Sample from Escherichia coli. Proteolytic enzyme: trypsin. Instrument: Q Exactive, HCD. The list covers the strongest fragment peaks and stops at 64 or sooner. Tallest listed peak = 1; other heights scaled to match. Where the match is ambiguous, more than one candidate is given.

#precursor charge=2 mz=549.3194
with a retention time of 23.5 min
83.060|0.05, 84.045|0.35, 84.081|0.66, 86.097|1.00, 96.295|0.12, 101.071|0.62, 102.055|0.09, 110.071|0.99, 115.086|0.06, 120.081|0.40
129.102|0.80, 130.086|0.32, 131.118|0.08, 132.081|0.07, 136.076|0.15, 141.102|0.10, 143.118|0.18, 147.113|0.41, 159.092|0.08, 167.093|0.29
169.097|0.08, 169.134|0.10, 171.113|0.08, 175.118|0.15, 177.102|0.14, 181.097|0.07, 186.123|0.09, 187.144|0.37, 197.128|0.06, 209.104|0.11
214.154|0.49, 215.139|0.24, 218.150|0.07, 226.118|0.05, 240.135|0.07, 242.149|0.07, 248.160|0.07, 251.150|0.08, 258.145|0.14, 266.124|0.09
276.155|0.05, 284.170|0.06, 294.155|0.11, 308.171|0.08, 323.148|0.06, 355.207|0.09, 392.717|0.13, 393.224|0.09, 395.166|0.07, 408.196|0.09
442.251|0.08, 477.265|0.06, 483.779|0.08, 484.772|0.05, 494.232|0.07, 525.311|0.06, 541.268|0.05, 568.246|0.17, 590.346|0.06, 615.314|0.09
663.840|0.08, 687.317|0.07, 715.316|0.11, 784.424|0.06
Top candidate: TLVH[Carbamidomethyl]LTQTK
ID confidence: good, 90%
Runners-up: none
Modifications: carbamidomethylation on H4; Chemical formula: C48H84N14O15; Theoretical neutral mass: 1096.6241 Da; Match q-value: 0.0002; Protein's organism: Escherichia coli; Order not shown by the fragments: T1-L2, T6-Q7
Marked peaks: y(1) 147.113; y(2) 248.160; y(4) 477.265; y(5) 590.346; y(6) 784.424; y(6)(2+) 392.717; y(7)(2+) 442.251; b(2) 215.139; y(1)-H2O 129.102; y(1)-NH3 130.086; b(2)-H2O 197.128; a(2) 187.144; Q-NH3 immonium 84.045; K-NH3 immonium 84.081; L/I immonium 86.097; Q immonium 101.071; H immonium 110.071